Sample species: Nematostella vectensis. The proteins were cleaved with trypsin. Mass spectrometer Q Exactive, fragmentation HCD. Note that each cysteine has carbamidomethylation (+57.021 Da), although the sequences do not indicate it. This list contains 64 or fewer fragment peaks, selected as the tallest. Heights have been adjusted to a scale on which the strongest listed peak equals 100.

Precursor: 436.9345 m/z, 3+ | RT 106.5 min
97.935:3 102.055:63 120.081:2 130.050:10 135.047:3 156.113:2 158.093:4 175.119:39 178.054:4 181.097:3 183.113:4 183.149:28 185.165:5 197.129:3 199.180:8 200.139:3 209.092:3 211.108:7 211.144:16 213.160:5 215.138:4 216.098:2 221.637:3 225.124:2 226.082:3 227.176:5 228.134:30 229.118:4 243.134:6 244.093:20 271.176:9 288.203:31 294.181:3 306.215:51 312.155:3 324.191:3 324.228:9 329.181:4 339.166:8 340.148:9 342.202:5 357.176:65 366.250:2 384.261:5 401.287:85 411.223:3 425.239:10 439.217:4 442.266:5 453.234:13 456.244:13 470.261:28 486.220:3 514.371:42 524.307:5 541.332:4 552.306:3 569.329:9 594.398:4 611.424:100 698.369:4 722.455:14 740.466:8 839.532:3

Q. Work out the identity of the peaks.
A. y1 at 175.119, y2 at 288.203, y3 at 401.287, y4 at 514.371, y5 at 611.424, y5²⁺ at 306.215, y6 at 740.466, y7 at 839.532, y9²⁺ at 541.332, b2 at 228.134, b3 at 357.176, b4 at 470.261, b5 at 569.329, b6 at 698.369, y1-NH3 at 158.093, y2-NH3 at 271.176, y3-NH3 at 384.261, y5-NH3 at 594.398, y6-H2O at 722.455, b2-NH3 at 211.108, b3-H2O at 339.166, b3-NH3 at 340.148, b4-NH3 at 453.234, b5-NH3 at 552.306, a2 at 200.139, a3 at 329.181, a4 at 442.266, PL-CO internal at 183.149, LV-CO internal at 185.165, LL-CO internal at 199.180, PL internal at 211.144, LV internal at 213.160, EL-CO internal at 215.138, NE-CO internal at 216.098, EL-H2O internal at 225.124, NE-H2O internal at 226.082, LL internal at 227.176, VE internal at 229.118, EL internal at 243.134, NE internal at 244.093, ELV-H2O internal at 324.191, PLL internal at 324.228, ELV internal at 342.202, NELV internal at 456.244, immonium E at 102.055

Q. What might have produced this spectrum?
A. LNELVEPLLIR 99%